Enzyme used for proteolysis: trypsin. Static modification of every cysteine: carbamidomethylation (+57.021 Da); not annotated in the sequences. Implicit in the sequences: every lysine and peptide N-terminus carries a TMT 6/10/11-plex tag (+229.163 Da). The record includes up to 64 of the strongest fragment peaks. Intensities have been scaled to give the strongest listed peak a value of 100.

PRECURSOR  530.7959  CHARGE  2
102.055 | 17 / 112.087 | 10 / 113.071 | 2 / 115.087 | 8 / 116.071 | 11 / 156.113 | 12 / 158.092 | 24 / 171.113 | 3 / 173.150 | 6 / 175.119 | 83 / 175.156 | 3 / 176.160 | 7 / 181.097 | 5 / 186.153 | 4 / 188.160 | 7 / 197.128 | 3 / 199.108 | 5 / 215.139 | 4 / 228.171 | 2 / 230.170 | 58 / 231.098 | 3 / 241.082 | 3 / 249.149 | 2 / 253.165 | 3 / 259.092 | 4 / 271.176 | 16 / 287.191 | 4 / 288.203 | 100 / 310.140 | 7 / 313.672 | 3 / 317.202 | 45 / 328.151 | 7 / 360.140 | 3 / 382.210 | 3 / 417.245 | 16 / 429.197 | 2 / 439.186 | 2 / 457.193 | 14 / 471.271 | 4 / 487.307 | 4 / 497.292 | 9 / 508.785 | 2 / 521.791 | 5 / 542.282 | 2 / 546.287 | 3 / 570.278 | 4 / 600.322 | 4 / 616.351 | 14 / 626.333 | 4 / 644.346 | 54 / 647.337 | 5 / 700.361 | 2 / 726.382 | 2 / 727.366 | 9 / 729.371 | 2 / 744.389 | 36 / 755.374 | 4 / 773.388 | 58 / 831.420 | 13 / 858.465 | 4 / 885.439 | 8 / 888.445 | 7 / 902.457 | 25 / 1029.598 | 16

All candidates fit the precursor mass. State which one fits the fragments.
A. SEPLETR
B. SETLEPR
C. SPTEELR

The answer is C. Tally of matched b and y ions: 3 for A, 3 for B and 9 for C.

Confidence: 99%
Annotation: y1 (175.119) | y2 (288.203) | y3 (417.245) | y4 (546.287) | y5 (647.337) | y6 (744.389) | b1 (317.202) | b4 (644.346) | b5 (773.388) | y1-NH3 (158.092) | y2-NH3 (271.176) | y6-H2O (726.382) | y6-NH3 (727.366) | b3-H2O (497.292) | b4-H2O (626.333) | b5-H2O (755.374) | a3 (487.307) | a4 (616.351) | precursor-H2O++ (521.791) | internal PT-CO (171.113) | internal PT-H2O (181.097) | internal PT (199.108) | internal TE (231.098) | internal EE-H2O (241.082) | internal EE (259.092) | internal PTE-H2O (310.140) | internal PTE (328.151) | internal TEE (360.140) | internal PTEE (457.193) | internal PTEEL (570.278) | E immonium (102.055) | R-NH3 immonium (112.087) | cleaved tag (230.170)